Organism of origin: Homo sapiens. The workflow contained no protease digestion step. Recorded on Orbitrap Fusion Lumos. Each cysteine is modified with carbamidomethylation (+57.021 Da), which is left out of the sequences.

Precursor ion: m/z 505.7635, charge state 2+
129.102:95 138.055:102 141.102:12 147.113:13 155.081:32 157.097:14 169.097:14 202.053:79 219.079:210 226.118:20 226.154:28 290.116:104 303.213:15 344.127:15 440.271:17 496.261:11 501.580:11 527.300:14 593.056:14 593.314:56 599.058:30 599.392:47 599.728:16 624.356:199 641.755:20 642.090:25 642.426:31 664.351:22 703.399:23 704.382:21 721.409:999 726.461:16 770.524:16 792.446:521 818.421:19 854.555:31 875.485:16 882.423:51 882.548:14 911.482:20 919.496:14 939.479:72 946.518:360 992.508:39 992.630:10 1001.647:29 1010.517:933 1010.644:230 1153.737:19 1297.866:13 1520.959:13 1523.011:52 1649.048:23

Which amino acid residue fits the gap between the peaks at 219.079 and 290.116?
The spacing of 71.037 matches alanine (A), whose residue mass is 71.037.

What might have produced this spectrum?
AM(+15.99)APPSHRK
Match probability: 0.99
Lower-ranked matches: -

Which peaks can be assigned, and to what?
* 129.102 = y1-H2O
* 141.102 = int AP-CO
* 147.113 = y1
* 155.081 = b2-CH4SO
* 169.097 = int AP
* 219.079 = b2
* 226.118 = b3-CH4SO
* 290.116 = b3
* 303.213 = y2
* 440.271 = y3
* 527.300 = y4
* 624.356 = y5
* 703.399 = y6-H2O
* 704.382 = y6-NH3
* 721.409 = y6
* 792.446 = y7
* 875.485 = y8-CH4SO
* 939.479 = y8
* 1010.517 = precursor

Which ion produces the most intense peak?
m/z 721.409, ion y6, the last 6 residues (PPSHRK), charge 1+.

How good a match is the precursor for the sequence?
Theoretical m/z 505.7636; mass error -0.3 ppm.

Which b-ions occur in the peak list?
b2 and b3.

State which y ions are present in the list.
y1, y2, y3, y4, y5, y6, y7 and y8.